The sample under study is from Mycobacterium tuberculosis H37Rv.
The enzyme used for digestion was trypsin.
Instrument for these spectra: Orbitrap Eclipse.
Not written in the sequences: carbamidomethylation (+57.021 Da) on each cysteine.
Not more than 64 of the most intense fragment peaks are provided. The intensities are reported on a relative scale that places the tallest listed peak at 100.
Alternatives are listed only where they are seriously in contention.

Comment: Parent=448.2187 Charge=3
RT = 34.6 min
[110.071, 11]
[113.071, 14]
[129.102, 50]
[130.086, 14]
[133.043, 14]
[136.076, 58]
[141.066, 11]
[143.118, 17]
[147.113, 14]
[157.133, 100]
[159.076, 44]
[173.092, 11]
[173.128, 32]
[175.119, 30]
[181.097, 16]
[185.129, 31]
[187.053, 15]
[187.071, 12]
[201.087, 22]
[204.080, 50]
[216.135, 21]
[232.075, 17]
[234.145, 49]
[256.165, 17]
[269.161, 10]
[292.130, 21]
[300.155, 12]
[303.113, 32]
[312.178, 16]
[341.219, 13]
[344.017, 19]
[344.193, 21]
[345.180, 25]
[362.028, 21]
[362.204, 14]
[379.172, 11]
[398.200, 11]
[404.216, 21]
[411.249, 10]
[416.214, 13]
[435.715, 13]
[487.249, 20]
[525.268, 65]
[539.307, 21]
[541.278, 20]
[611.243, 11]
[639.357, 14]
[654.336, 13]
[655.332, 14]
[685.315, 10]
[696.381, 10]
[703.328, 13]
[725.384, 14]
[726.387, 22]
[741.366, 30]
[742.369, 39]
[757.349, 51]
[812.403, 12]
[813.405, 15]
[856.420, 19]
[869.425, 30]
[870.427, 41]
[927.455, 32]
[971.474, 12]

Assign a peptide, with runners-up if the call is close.
CAAIAVSEHGAEK
Estimated probability: 0.99

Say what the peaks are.
immonium H: 110.071
y1-H2O: 129.102
y1-NH3: 130.086
a1: 133.043
y1: 147.113
a2: 204.080
b2: 232.075
internal-AAI: 256.165
b3: 303.113
y4: 404.216
y5: 541.278
y7: 757.349
y8: 856.420
y9: 927.455
Further peaks fit a co-eluting peptide: SKAEAESLYQSK (3+), giving b2 216.135, y2 234.145, y3 362.204, b4 416.214, b5 487.249, y4 525.268, b7 703.328, y6 725.384